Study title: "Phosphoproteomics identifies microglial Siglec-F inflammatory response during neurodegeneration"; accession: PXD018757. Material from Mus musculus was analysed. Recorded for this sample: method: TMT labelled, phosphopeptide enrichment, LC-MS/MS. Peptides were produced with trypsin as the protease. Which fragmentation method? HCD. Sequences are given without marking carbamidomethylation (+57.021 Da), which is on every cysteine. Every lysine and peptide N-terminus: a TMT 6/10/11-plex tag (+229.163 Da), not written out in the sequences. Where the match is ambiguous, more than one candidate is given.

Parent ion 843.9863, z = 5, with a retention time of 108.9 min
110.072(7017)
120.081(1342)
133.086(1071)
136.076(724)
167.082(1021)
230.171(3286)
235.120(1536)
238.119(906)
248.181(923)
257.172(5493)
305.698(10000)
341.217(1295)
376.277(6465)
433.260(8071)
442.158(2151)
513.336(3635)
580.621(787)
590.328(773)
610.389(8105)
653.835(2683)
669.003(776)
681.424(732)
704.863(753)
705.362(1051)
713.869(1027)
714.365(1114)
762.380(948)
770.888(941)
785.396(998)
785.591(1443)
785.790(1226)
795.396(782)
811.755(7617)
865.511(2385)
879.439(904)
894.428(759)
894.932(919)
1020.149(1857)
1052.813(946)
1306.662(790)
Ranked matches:
  FRT(+79.97)PSELHNDNFS(+79.97)LS(+79.97)TIAEGSHPNDDPSAPHK (confidence 20%)
  FRT(+79.97)PSELHNDNFSLS(+79.97)T(+79.97)IAEGSHPNDDPSAPHK (confidence 10%)
  FRT(+79.97)PSELHNDNFS(+79.97)LST(+79.97)IAEGSHPNDDPSAPHK (confidence 10%)
  FRT(+79.97)PSELHNDNFSLS(+79.97)TIAEGS(+79.97)HPNDDPSAPHK (confidence 5%)
The doubt is over which residue is modified.
Measured neutral mass: 4214.895 Da
Fragment annotation (best match): {"110.072": "immonium H", "120.081": "immonium F", "230.171": "intact tag", "235.120": "int(HP)", "257.172": "y2++", "305.698": "y3++", "341.217": "y4++", "376.277": "y1", "433.260": "y6++", "442.158": "int(PNDD)", "513.336": "y2", "590.328": "b8-H3PO4++", "610.389": "y3", "653.835": "y10++", "681.424": "y4", "704.863": "b10-H3PO4++", "705.362": "b10-H3PO4++ isotope", "865.511": "y6", "894.428": "y15++", "894.932": "y15++ isotope", "1306.662": "y10"}